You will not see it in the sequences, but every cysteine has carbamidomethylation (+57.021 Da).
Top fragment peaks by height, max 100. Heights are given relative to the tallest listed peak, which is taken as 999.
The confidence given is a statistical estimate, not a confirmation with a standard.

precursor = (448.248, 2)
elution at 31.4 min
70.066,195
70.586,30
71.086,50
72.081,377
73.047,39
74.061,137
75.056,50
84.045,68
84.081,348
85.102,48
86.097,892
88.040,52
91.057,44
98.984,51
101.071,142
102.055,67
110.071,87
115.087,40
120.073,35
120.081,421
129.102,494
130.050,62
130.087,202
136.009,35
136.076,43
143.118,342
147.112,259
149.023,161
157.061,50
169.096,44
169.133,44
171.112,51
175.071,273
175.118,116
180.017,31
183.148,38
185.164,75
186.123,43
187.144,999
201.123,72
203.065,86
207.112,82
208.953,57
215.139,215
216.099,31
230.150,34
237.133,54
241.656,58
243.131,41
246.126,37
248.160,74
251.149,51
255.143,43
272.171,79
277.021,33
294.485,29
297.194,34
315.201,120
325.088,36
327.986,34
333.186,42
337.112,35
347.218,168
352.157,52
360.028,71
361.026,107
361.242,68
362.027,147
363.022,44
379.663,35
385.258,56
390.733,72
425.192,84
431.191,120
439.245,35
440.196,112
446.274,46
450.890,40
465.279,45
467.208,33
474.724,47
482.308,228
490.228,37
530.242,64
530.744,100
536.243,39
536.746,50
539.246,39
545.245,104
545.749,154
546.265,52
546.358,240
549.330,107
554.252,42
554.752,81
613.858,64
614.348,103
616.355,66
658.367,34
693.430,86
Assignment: DSFGKLTK
Estimated confidence: firm
Runners-up: n/a
Modifications: none
Molecular formula: C40H66N10O13
Theoretical neutral mass: 894.4811 Da
Backbone bonds with an ion: 6 of 7
Organism: Bacillus atrophaeus
Order not fixed by the main ion series: G4-K5
Peak identities:
mz,ion
74.061,immonium T
84.081,immonium K-NH3
86.097,immonium L/I
88.040,a1
120.081,immonium F
129.102,y1-H2O
130.087,y1-NH3
147.112,y1
175.071,a2
203.065,b2
230.150,y2-H2O
248.160,y2
347.218,y6 2+
361.242,y3
390.733,y7 2+
439.245,p-H2O 2+
446.274,int FGKL
546.358,y5
693.430,y6

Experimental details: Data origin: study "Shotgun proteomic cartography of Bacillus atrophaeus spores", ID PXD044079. Species sampled: Bacillus atrophaeus ATCC 9372. Conditions of this sample: strain: ATCC 9372; material: spores; extract: SDS-PAGE single band, trypsin digest. Digestion enzyme: trypsin. Source instrument: Q Exactive HF.